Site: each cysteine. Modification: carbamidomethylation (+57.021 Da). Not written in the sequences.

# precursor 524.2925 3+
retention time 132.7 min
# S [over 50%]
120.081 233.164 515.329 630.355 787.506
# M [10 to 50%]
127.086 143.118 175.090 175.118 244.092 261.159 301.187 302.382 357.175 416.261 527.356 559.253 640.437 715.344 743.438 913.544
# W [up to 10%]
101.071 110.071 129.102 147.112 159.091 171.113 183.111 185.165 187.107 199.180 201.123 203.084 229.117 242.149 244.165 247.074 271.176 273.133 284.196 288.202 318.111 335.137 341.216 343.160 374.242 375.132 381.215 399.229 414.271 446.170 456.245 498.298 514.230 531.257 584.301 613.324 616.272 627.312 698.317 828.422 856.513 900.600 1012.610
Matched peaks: 175.12 y1 +R | 288.20 y2 +L | 416.26 y3 +Q | 515.33 y4 +V | 630.36 y5 +D | 743.44 y6 +L | 913.54 y8 +GL | 1012.61 y9 +V | 203.08 b2 +AM | 318.11 b3 +D | 446.17 b4 +Q | 559.25 b5 +L | 715.34 b7 +VG | 828.42 b8 +L | 271.18 y2-NH3 | 498.30 y4-NH3 | 613.32 y5-NH3 | 698.32 b7-NH3 | 175.09 a2 | 531.26 a5 | 143.12 int(GL-CO) | 171.11 int(GL) | 201.12 int(LD-CO) | 229.12 int(LD) | 242.15 int(QL) | 244.09 int(DQ) | 247.07 int(MD) | 284.20 int(GLL) | 341.22 int(QLV) | 343.16 int(DVQ) | 357.18 int(DQL) | 375.13 int(MDQ) | 399.23 int(GLLD) | 456.25 int(DQLV) | 101.07 imm(Q)
Proposed sequence: AMDQLVGLLDVQLR - high, 99%
Mods: none | Monoisotopic mass: 1569.8549 Da | Mass error: +0.5 ppm | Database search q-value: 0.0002 | Neutral mass: 1569.856 Da | Order taken from the database: A1-M2

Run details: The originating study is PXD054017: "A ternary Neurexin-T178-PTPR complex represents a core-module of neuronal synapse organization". The study covers Mus musculus and Rattus norvegicus. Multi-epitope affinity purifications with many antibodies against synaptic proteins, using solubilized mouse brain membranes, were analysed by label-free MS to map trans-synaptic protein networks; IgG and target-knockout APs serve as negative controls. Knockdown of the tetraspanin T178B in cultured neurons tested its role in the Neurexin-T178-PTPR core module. The protease here was trypsin. Ions fragmented via HCD.